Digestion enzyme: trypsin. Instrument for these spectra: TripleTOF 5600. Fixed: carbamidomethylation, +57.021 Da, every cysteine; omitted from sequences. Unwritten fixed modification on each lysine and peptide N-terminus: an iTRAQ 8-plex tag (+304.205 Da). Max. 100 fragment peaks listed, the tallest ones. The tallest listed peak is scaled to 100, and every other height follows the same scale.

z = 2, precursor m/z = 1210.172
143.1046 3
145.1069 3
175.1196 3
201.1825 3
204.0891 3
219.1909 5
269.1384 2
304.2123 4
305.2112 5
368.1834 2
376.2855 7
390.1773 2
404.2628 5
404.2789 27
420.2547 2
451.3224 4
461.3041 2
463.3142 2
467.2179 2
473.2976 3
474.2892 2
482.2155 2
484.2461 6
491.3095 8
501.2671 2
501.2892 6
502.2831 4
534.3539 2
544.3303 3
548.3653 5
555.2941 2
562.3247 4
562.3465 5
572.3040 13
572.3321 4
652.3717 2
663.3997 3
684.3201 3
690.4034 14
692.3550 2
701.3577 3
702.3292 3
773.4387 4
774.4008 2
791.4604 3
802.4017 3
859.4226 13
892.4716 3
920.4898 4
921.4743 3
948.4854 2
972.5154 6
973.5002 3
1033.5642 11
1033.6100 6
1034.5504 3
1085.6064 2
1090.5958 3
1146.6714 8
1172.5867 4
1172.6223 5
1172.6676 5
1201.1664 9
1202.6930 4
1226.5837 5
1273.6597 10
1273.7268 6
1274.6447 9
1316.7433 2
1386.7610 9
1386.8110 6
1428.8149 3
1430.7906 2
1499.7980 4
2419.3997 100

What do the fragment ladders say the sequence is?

In neutral form, the 2+ precursor at m/z 1210.172 has a mass of 2418.329 Da.

The y ions, taken from the C-terminus, build up from water plus a proton (19.018):
y1 175.1196: +156.1018 = R
y(n) 501.2671: +326.1475 = a stretch that the mass alone does not identify
y(n) 572.3040: +71.0369 = A
y(n) 701.3577: +129.0537 = E
y(n) 802.4017: +101.0440 = T
y(n) 859.4226: +57.0209 = G
y(n) 972.5154: +113.0928 = L/I
y(n) 1085.6064: +113.0910 = L/I
y(n) 1172.6223: +87.0159 = S
y(n) 1273.6597: +101.0374 = T
y(n) 1386.7610: +113.1013 = L/I
Between the last y ion and the whole peptide (MH+): 1032.58 = a stretch that the mass alone does not identify

b series, reading in from the N-terminus, initial value a proton (1.007):
b1 404.2789: +403.2716 = V with the terminal +304.21
b2 491.3095: +87.0306 = S
b3 562.3465: +71.0370 = A
b4 690.4034: +128.0569 = Q
b5 791.4604: +101.0570 = T
b6 920.4898: +129.0294 = E
b7 1033.5642: +113.0744 = L/I

Reading, N- to C-terminus: VSAQTELLTSLLGTEA[326.1475]R (unresolved stretches are given as masses). Any L could be I.

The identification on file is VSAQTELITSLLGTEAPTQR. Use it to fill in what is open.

326.1475 = PTQ (calculated 326.159)
Its calculated mass is 2418.327 Da, and the precursor gives 2418.329.

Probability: 0.99
Matched peaks: 175.1196 -> y1; 501.2671 -> y4; 572.3040 -> y5; 701.3577 -> y6; 802.4017 -> y7; 859.4226 -> y8; 972.5154 -> y9; 1085.6064 -> y10; 1172.6223 -> y11; 1273.6597 -> y12; 1386.7610 -> y13; 1499.7980 -> y14; 404.2789 -> b1; 491.3095 -> b2; 562.3465 -> b3; 690.4034 -> b4; 791.4604 -> b5; 920.4898 -> b6; 1033.5642 -> b7; 1146.6714 -> b8; 484.2461 -> y4-NH3; 555.2941 -> y5-NH3; 684.3201 -> y6-NH3; 473.2976 -> b2-H2O; 544.3303 -> b3-H2O; 773.4387 -> b5-H2O; 774.4008 -> b5-NH3; 1316.7433 -> b10-H2O; 1430.7906 -> b11-NH3; 376.2855 -> a1; 463.3142 -> a2; 534.3539 -> a3; 1201.1664 -> p-H2O^2; 305.2112 -> whole tag; 1034.5504 -> b7 M+1; 1274.6447 -> y12 M+1